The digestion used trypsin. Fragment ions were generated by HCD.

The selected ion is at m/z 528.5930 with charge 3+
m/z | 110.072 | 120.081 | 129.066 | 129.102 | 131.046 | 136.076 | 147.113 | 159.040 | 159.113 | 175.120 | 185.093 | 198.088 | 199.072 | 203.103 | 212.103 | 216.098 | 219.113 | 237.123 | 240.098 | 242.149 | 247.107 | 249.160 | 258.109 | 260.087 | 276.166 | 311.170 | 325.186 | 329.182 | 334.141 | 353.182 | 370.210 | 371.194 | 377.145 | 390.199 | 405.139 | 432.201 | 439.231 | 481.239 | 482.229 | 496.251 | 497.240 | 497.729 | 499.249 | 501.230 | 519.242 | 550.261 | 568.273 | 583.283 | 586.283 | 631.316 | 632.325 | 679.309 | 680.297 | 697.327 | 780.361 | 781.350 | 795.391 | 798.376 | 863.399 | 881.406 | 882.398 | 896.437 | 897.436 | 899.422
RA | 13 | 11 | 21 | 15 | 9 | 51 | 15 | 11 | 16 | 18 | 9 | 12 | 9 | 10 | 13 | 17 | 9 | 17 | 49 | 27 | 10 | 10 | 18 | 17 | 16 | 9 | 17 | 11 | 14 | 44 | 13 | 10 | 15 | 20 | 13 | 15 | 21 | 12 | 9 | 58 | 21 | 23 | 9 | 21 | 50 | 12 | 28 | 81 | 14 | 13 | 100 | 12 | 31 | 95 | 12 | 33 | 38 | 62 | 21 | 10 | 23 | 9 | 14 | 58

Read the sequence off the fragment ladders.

From precursor m/z 528.5930 and charge 3+, the neutral mass comes to 1582.757 Da.

The y series is read from the C-terminus and starts from water plus a proton (19.018):
y1 175.120: +156.102 = R
y2 276.166: +101.046 = T
y3 439.231: +163.065 = Y
y4 496.251: +57.020 = G
y5 583.283: +87.032 = S
y6 697.327: +114.044 = N
y7 798.376: +101.049 = T
y8 899.422: +101.046 = T
End of the y ladder to MH+: 684.34 = residues left unassigned

b ions: N-terminus first, starting mass one proton (1.007):
b2 258.109: +257.102 = a gap that fits A + W, or C(+57.02) + P, or E + Q (order open)
b3 371.194: +113.085 = L/I
b4 499.249: +128.055 = Q
b5 586.283: +87.034 = S

Joining the ladders at b 586.283 and y 899.422: 99.07 = V

Result: (257.102 Da)LQSVTTNSGYTR, incomplete where a mass is shown. L = Leu or Ile.

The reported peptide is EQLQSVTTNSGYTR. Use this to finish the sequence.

- EQ: calculated 257.101, observed 257.102
Calculated mass 1582.759 Da; observed 1582.757 Da.

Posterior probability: 99%
Ion assignments: y6 = 697.33, y5 = 583.28, y7 = 798.38, y4 = 496.25, y8 = 899.42, Imm-Y = 136.08, b2-H2O = 240.10, b3-H2O = 353.18, y7-NH3 = 781.35, y6-NH3 = 680.30, b5-H2O = 568.27, int. QL = 242.15, y8-NH3 = 882.40, y3 = 439.23, y1 = 175.12, b2 = 258.11, int. QS = 216.10, y2 = 276.17, b5 = 586.28, int. QLQ = 370.21, b4-H2O = 481.24, int. QS-H2O = 198.09, y7-H2O = 780.36, int. LQS = 329.18, int. TT = 203.10, y8-H2O = 881.41, b3 = 371.19, b4 = 499.25, int. TT-H2O = 185.09, int. LQS-H2O = 311.17, b4-NH3 = 482.23